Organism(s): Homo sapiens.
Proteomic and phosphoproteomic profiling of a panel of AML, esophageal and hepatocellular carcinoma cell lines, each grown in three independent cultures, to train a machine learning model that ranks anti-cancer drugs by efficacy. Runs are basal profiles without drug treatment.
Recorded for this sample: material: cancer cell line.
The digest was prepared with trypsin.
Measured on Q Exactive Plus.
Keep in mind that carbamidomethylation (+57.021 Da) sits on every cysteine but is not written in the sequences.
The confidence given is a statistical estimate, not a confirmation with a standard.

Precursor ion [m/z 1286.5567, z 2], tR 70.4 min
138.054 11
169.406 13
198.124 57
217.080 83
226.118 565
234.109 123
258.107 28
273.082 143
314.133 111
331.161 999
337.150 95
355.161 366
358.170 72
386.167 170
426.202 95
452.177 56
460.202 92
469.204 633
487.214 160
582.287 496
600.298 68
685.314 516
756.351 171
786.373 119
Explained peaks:
234.11 y2 +QS
331.16 y3 +P
460.20 y4 +E
685.31 y6 +PQ
756.35 y7 +A
273.08 b2 +[+43.0058]-DN
386.17 b3 +L
487.21 b4 +T
600.30 b5 +L
786.37 b6 +W
217.08 y2-NH3
314.13 y3-NH3
469.20 b4-H2O
582.29 b5-H2O
358.17 a3
198.12 internal PQ-CO
226.12 internal PQ
258.11 internal QE
337.15 internal PQE-H2O
355.16 internal PQE
Top candidate: [+43.0058]-DNLTLWTADNAGEEGGEAPQEPQS, 0.35